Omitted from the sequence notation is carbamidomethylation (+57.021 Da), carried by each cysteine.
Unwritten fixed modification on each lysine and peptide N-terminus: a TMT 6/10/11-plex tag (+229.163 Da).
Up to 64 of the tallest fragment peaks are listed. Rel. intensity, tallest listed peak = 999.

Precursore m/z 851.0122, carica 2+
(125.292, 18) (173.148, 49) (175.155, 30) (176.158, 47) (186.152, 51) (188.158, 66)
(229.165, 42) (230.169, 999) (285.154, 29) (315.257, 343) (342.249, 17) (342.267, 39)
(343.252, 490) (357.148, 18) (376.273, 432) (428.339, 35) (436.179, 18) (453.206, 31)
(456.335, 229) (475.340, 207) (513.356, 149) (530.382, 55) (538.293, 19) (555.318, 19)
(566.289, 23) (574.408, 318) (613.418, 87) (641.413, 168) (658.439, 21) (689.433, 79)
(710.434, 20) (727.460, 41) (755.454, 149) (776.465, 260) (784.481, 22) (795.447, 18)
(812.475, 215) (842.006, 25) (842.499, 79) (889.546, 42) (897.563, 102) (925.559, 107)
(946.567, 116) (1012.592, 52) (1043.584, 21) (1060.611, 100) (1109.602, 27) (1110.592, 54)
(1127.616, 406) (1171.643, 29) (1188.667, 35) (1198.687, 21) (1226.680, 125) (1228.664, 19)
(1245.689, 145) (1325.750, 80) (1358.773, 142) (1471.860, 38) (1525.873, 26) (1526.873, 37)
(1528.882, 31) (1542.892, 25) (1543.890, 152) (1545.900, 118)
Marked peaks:
m/z 376.273: y1 +K
m/z 475.340: y2 +V
m/z 574.408: y3 +V
m/z 689.433: y4 +D
m/z 776.465: y5 +S
m/z 889.546: y6 +I
m/z 946.567: y7 +G
m/z 1060.611: y8 +N
m/z 1188.667: y9 +Q
m/z 1245.689: y10 +G
m/z 1358.773: y11 +L
m/z 343.252: b1 +I
m/z 456.335: b2 +L
m/z 513.356: b3 +G
m/z 641.413: b4 +Q
m/z 755.454: b5 +N
m/z 812.475: b6 +G
m/z 925.559: b7 +I
m/z 1012.592: b8 +S
m/z 1127.616: b9 +D
m/z 1226.680: b10 +V
m/z 1325.750: b11 +V
m/z 1043.584: y8-NH3
m/z 1171.643: y9-NH3
m/z 1228.664: y10-NH3
m/z 795.447: b6-NH3
m/z 1109.602: b9-H2O
m/z 1110.592: b9-NH3
m/z 315.257: a1
m/z 428.339: a2
m/z 613.418: a4
m/z 727.460: a5
m/z 784.481: a6
m/z 897.563: a7
m/z 1198.687: a10
m/z 842.006: p-H2O²⁺
m/z 842.499: p-NH3²⁺
m/z 285.154: int. NGI
m/z 357.148: int. GQNG
m/z 230.169: tag ion
Likeliest peptide: ILGQNGISDVVK
Confidence: near certain, 99%
Also possible: n/a
PTMs: only the fixed ones | Molecular formula: C70[13C]8H135N17[15N]2O22 | Monoisotopic mass: 1700.0238 Da | Explained intensity: 86% | Backbone bonds with an ion: 11 of 11 | Residues the ladder does not order: none

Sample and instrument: Proteins were proteolysed with trypsin. How were the ions fragmented? By HCD.